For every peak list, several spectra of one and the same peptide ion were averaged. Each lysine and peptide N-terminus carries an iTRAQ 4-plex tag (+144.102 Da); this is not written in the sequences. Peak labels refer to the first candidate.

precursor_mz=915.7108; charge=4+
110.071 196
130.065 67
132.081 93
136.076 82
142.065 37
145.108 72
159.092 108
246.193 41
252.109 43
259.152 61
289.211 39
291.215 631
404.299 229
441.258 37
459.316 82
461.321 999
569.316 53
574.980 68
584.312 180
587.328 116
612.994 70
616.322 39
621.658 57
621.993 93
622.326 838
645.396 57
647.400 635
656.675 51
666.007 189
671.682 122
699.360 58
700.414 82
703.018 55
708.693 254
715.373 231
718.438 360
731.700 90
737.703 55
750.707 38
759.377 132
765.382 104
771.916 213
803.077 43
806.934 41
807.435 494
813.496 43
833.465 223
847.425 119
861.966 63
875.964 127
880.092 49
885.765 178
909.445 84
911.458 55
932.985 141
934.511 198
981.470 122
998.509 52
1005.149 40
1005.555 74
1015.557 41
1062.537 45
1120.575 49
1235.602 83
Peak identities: {"291.22": "y1 +K", "404.30": "y2 +I", "461.32": "y3 +G", "647.40": "y4 +W", "718.44": "y5 +A", "833.47": "y6 +D", "934.51": "y7 +T", "1005.56": "y8 +A", "1120.58": "y9 +D", "1235.60": "y10 +D", "259.15": "b1 +N", "587.33": "b4 +LSQ", "700.41": "b5 +I", "813.50": "b6 +L", "1015.56": "b8 +SD", "715.37": "b11^2 +REE", "771.92": "b12^2 +I", "807.44": "b13^2 +A", "875.96": "b14^2 +H", "584.31": "b14^3", "932.99": "b15^2 +N", "622.33": "b15^3", "998.51": "b16^2 +M", "666.01": "b16^3", "1062.54": "b17^2 +Q", "708.69": "b17^3", "737.70": "b18^3 +S", "847.43": "b21^3 +TLD", "885.77": "b22^3 +D", "909.45": "b23^3 +A", "981.47": "b25^3 +TD", "1005.15": "b26^3 +A", "441.26": "b3-18", "569.32": "b4-18", "911.46": "p-17^4", "252.11": "int(HN)", "110.07": "Imm-H", "159.09": "Imm-W", "145.11": "intact tag"}
Match: NLSQILSDREEIAHNMQSTLDDATDAWGIK
Estimated probability: 99%
Close rivals: none found
Mods: only the fixed ones | Formula: C150[13C]6H251N43[15N]2O54S | Calculated monoisotopic mass: 3658.8141 Da | Intensity explained: 82% | Bond coverage: 23 of 29 | Residues whose order the peaks leave open: L2-Q4, S7-D8, R9-E11, T19-L20

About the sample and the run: The biological material was derived from Plasmodium falciparum. Fragmentation technique: HCD.